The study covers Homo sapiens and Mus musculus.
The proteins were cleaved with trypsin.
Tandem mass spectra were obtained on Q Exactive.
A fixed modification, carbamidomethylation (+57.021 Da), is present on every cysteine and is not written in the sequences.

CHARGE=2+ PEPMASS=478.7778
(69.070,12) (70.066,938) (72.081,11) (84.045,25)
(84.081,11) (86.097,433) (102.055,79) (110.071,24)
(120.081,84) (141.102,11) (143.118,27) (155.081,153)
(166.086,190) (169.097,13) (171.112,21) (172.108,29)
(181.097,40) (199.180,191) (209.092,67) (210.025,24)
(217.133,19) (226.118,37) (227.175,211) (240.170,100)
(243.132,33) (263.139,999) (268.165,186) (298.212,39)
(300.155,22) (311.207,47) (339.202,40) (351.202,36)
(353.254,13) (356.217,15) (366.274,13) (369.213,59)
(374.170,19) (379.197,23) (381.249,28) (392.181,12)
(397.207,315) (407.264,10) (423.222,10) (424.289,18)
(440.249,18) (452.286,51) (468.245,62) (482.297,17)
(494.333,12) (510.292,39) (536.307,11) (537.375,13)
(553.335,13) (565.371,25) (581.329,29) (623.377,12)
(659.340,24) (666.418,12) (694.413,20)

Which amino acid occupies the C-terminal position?
Phenylalanine (F)

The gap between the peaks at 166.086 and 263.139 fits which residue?
The spacing of 97.053 matches proline (P), whose residue mass is 97.053.

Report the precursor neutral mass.
The expression (m/z − 1.00728) × 2 evaluates to 955.541 Da.

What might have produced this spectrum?
ILAPGIEPF
Certainty: 0.99

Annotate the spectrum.
263.139 → y2
70.066 → imm P
86.097 → imm L/I
397.207 → internal-PGIE
227.175 → b2
199.180 → a2
166.086 → y1
268.165 → internal-PGI
155.081 → internal-PG
120.081 → imm F
102.055 → imm E
452.286 → b5
339.202 → internal-LAPG
298.212 → b3
226.118 → internal-APG
243.132 → internal-IE
143.118 → internal-GI-CO
565.371 → b6
84.045 → imm E-H2O
659.340 → y6
300.155 → internal-GIE
171.112 → internal-GI
694.413 → b7
374.170 → y3-H2O
424.289 → a5
537.375 → a6
169.097 → internal-AP
392.181 → y3
666.418 → a7
141.102 → internal-AP-CO

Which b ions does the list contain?
b2, b3, b5, b6 and b7.

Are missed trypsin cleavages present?
None.

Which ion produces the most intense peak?
The peak at m/z 263.139 belongs to y2, i.e. the last 2 residues (PF), charge 1+.